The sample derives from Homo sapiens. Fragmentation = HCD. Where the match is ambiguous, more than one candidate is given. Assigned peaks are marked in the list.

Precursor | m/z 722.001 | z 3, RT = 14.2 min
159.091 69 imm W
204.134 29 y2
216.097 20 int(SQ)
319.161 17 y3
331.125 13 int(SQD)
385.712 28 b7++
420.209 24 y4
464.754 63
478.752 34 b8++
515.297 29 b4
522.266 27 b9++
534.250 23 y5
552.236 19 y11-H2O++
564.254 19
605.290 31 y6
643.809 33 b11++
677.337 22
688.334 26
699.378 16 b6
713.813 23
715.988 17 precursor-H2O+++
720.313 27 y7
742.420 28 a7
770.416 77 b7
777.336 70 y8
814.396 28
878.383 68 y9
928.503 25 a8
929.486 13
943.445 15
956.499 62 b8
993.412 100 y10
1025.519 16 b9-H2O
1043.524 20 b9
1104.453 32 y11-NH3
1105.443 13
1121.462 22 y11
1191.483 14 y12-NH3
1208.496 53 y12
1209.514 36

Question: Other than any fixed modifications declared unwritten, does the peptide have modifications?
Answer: Yes. Reportable: deamidation on N18.

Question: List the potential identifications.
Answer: RKTEPSAWSQDTGDANTN[Deamidated]GK (confidence 99%)